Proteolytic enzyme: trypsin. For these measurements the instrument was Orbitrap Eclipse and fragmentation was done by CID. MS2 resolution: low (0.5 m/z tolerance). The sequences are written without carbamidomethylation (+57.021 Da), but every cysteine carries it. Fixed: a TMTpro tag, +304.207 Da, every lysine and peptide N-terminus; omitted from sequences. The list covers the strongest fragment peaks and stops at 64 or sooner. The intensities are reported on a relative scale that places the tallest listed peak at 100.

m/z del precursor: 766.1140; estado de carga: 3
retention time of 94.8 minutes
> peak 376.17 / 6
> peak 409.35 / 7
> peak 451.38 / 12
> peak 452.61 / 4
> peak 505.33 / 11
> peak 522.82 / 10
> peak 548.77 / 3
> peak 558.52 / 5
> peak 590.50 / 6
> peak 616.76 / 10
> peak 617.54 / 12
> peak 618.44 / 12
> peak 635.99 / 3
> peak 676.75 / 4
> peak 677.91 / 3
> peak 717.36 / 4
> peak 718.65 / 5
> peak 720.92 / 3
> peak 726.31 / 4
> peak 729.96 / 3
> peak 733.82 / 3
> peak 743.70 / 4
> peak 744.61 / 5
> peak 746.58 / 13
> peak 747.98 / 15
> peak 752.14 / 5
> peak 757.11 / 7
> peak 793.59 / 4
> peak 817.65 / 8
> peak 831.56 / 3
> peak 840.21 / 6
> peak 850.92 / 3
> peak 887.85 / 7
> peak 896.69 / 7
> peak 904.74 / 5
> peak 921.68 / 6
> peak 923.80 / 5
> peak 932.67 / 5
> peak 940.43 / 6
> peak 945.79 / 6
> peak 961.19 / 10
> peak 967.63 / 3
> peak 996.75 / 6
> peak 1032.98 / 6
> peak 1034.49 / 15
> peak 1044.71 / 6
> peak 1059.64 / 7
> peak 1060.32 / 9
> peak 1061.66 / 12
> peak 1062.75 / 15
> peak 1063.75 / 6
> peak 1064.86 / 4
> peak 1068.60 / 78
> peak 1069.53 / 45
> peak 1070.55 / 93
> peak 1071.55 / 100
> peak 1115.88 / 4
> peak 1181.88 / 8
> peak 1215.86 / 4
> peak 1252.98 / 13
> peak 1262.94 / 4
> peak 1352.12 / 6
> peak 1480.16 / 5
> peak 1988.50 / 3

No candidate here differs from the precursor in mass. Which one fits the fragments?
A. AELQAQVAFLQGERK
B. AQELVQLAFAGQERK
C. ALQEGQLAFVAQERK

The answer is AELQAQVAFLQGERK, option A. Number of matched b and y ions: 22 for A, 8 for B and 14 for C.

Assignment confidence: firm
Assignments: 1034.49 (y(6)); 1252.98 (y(8)); 746.58 (b(4)); 618.44 (b(3)); 451.38 (y(1)); 505.33 (b(2)); 961.19 (y(14)++); 522.82 (b(7)++); 1181.88 (y(7)); 817.65 (b(5)); 896.69 (y(13)++); 945.79 (b(6)); 840.21 (y(12)++); 1044.71 (b(7)); 376.17 (b(1)); 921.68 (y(5)); 558.52 (b(8)++); 923.80 (b(14)++); 676.75 (y(9)++); 793.59 (y(4)); 1115.88 (b(8)); 1262.94 (b(9)); 743.70 (b(11)-H2O++)